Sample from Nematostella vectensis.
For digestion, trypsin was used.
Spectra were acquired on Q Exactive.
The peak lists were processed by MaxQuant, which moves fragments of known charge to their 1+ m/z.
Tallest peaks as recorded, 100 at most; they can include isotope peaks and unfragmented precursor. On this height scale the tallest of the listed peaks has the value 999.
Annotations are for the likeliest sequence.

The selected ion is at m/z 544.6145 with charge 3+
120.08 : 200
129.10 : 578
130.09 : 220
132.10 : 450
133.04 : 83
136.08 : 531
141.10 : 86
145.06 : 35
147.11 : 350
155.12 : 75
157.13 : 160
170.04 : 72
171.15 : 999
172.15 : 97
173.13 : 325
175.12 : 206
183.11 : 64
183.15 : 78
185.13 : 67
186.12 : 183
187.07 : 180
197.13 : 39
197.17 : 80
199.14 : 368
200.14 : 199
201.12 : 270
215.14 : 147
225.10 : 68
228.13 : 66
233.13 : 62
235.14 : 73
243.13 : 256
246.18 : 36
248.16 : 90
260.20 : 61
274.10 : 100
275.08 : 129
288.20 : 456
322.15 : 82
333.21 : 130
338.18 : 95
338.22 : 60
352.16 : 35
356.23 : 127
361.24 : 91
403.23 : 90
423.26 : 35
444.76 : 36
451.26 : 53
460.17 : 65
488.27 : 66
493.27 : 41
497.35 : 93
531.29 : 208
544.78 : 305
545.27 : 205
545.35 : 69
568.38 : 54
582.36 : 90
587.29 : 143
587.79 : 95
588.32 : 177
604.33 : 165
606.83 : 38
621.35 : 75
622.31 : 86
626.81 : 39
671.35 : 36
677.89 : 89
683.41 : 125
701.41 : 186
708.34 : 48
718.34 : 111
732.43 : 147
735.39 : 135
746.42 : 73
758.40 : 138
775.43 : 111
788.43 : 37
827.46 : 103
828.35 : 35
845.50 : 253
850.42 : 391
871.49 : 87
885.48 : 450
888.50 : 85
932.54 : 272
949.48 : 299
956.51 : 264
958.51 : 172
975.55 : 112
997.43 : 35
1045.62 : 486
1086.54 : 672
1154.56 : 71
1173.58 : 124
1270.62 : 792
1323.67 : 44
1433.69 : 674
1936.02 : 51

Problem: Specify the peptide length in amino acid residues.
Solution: Number of residues: 15.

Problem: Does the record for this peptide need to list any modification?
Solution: Nope.

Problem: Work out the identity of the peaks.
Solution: y1 147.11, y2 246.18, y3 333.21, y6 622.31, y7 735.39, y8 850.42, y9 949.48, y10 1086.54, y11 1173.58, y11^2 587.29, y12 1270.62, y13 1433.69, b2 199.14, y1-H2O 129.10, y1-NH3 130.09, y12-H2O^2 626.81, y13-H2O^2 708.34, a2 171.15, internal PSH 322.15, internal HVD 352.16, imm. Y 136.08, a2+i 172.15

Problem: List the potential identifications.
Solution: VVYPSHVDLSSDSVK 0.99